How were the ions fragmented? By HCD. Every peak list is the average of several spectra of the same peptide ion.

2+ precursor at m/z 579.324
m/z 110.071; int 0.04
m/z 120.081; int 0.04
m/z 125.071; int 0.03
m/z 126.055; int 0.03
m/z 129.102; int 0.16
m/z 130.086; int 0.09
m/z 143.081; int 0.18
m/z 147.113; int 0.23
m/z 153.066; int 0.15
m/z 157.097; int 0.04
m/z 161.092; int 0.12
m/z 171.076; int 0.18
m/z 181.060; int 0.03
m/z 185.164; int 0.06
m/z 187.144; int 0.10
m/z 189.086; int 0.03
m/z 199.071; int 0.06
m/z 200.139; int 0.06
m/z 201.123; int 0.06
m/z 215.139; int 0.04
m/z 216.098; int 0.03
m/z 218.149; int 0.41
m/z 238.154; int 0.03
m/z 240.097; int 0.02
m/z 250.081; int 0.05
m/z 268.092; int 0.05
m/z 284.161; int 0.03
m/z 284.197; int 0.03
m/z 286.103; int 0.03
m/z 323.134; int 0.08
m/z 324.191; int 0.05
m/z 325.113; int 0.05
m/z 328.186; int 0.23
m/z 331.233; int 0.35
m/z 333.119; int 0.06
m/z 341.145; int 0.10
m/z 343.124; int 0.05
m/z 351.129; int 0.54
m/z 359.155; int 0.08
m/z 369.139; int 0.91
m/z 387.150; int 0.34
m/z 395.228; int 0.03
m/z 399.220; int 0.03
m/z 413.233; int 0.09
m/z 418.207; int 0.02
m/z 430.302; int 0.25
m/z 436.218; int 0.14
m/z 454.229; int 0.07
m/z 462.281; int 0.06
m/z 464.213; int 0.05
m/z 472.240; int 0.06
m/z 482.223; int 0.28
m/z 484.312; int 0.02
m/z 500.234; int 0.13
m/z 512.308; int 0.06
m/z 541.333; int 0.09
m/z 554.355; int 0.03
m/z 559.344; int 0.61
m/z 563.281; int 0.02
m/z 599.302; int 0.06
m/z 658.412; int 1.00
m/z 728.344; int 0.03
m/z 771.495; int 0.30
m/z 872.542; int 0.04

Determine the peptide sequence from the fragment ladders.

Precursor m/z 579.324 at 2+ works out to 1156.633 Da neutral mass.

y ladder, starting at 19.018 for water plus a proton, read from the C-terminus:
y1 147.113: +128.095 = K
y2 218.149: +71.036 = A
y3 331.233: +113.084 = L/I
y4 430.302: +99.069 = V
y5 559.344: +129.042 = E
y6 658.412: +99.068 = V
y7 771.495: +113.083 = L/I
y8 872.542: +101.047 = T
Last y ion to whole peptide (MH+): 285.10 = a gap (residues unknown)

Beginning at a proton (1.007), read the b ions from the N-terminus:
b(n) 199.071: +198.064 = a gap (residues unknown)
b(n) 286.103: +87.032 = S
b(n) 387.150: +101.047 = T
b(n) 500.234: +113.084 = L/I
b(n) 599.302: +99.068 = V
b(n) 728.344: +129.042 = E

That gives {198.064}STLVEVLAK; these steps do not settle the rest. Any L could be I.

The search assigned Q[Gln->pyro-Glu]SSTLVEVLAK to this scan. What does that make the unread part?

198.064 Da is Q[Gln->pyro-Glu]S, whose residues add up to 198.064.
Whole peptide: calculated 1156.634 Da, measured 1156.633.

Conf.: 0.99
Assigned peaks:
y1-H2O: 129.102
y1-NH3: 130.086
y1: 147.113
internal ST-CO: 161.092
a2: 171.076
b2-H2O: 181.060
internal TL-CO: 187.144
internal ST: 189.086
b2: 199.071
y2-H2O: 200.139
y2-NH3: 201.123
internal TL: 215.139
y2: 218.149
b3-H2O: 268.092
internal VLA: 284.197
b3: 286.103
internal VEV: 328.186
y3: 331.233
a4: 359.155
b4-H2O: 369.139
b4: 387.150
internal EVLA: 413.233
y4: 430.302
a5: 472.240
b5-H2O: 482.223
b5: 500.234
y5-H2O: 541.333
y5: 559.344
b6: 599.302
y6: 658.412
b7: 728.344
y7: 771.495
y8: 872.542